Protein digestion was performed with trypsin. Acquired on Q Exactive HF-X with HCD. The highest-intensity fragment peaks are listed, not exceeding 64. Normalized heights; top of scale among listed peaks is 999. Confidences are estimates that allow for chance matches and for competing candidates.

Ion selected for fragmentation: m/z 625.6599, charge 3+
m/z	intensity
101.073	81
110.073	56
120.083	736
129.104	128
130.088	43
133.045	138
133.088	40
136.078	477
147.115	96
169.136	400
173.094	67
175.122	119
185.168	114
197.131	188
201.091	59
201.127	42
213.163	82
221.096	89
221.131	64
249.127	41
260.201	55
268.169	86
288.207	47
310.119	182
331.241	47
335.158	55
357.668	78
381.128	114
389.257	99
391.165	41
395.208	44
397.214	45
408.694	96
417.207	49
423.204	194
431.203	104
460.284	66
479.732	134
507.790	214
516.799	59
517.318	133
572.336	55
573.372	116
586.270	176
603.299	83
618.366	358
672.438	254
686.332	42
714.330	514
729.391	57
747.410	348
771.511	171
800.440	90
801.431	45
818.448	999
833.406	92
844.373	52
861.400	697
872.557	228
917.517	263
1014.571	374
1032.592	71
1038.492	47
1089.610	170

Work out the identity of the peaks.
818.448 [y7], 120.083 [immonium F], 861.400 [b7], 714.330 [b6], 136.078 [immonium Y], 169.136 [int PV-CO], 1014.571 [y9], 618.366 [y5], 747.410 [y6], 917.517 [y8], 507.790 [y9 2+], 423.204 [b4], 197.131 [int PV], 310.119 [b3], 586.270 [b5], 479.732 [b8 2+], 517.318 [y4], 175.122 [y1], 431.203 [b7 2+], 389.257 [y3], 833.406 [a7], 800.440 [y7-H2O], 268.169 [int PVA], 101.073 [immonium Q], 357.668 [b6 2+], 173.094 [int AE-CO], 201.091 [int AE], 110.073 [immonium H], 844.373 [b7-NH3], 288.207 [y2], 397.214 [int PVAE], 395.208 [a4], 686.332 [a6]

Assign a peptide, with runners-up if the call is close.
1) DGHLYQFPVAETQTLR: almost certain

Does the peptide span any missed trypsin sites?
None present.

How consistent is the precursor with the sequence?
The error is +13.6 ppm, given a calculated m/z of 625.6514.

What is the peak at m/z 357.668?
What appears at m/z 357.668 is b6 2+, namely the first 6 residues (DGHLYQ), charge 2+.